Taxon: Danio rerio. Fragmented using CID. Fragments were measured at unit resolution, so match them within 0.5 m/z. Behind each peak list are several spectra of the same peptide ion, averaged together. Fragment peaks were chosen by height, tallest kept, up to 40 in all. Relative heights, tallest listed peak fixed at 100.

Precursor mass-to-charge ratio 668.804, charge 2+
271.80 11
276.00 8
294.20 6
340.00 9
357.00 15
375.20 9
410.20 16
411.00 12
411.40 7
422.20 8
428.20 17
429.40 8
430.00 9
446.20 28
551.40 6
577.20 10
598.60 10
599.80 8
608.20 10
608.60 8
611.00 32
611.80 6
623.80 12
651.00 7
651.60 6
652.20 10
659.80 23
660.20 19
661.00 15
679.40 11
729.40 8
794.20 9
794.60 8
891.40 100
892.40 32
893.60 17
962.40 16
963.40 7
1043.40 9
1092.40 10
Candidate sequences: {"SSAEAPDAGEQFK": "99%"}
Theoretical neutral mass: 1335.5943 Da; Explained intensity: 56%; Bonds covered: 8 of 12
Annotated peaks: 276.00: y2-H2O | 294.20: y2 | 357.00: b4-H2O | 375.20: b4 | 422.20: y3 | 428.20: b5-H2O | 446.20: b5 | 551.40: y4 | 608.20: y5 | 659.80: p-H2O²⁺ | 679.40: y6 | 729.40: b8 | 794.20: y7 | 891.40: y8 | 892.40: y8+i | 962.40: y9 | 963.40: y9+i | 1043.40: b11